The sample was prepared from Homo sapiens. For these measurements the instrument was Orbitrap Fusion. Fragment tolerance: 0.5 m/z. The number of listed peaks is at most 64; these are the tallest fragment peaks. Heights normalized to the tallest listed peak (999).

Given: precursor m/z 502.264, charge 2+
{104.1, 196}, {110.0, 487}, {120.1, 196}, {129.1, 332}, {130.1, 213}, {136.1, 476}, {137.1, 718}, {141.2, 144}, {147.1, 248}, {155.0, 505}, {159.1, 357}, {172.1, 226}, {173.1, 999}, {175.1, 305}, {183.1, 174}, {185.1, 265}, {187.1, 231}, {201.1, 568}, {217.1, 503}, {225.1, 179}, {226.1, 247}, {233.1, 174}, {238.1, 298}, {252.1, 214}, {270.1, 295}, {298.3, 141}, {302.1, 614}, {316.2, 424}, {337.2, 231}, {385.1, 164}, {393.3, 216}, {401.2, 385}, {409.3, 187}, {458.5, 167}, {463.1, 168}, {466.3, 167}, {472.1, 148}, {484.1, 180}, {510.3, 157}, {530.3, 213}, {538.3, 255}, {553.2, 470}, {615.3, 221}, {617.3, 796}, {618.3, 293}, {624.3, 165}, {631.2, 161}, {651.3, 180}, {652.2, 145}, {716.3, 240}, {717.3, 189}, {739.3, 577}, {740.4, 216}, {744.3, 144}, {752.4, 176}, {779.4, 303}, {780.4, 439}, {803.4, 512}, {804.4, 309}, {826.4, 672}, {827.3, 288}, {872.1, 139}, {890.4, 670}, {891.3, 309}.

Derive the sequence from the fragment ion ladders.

Charge 2+ and m/z 502.264 put the neutral mass of the precursor at 1002.513 Da.

y fragments, read from the C-terminus, starting with one water and one proton (19.018):
y 155.0: +136.0 = residues not identified by this step
y 302.1: +147.1 = tentatively F, or M(+15.99)
y 401.2: +99.1 = V
y 530.3: +129.1 = E
y 617.3: +87.0 = S
y 716.3: +99.0 = V
y 803.4: +87.1 = S
y 890.4: +87.0 = S
From: last y ion; to: whole peptide (MH+); difference: 113.1 = L/I

From these steps alone: LSSVSEV(147.1 Da)(136.0 Da). Any L could be I.

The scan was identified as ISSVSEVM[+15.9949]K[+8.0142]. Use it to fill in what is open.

147.1 = M[+15.9949] (calculated 147.035)
136.0 = K[+8.0142] (calculated 136.109)
The peptide's calculated mass is 1002.515 Da.

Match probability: 0.99
Annotated peaks: y1 155.0, y2 302.1, y3 401.2, y4 530.3, y5 617.3, y6 716.3, y7 803.4, y8 890.4, b2 201.1, y1-H2O 137.1, b2-H2O 183.1, b3-H2O 270.1, a2 173.1, y5 13C 618.3, y7 13C 804.4, y8 13C 891.3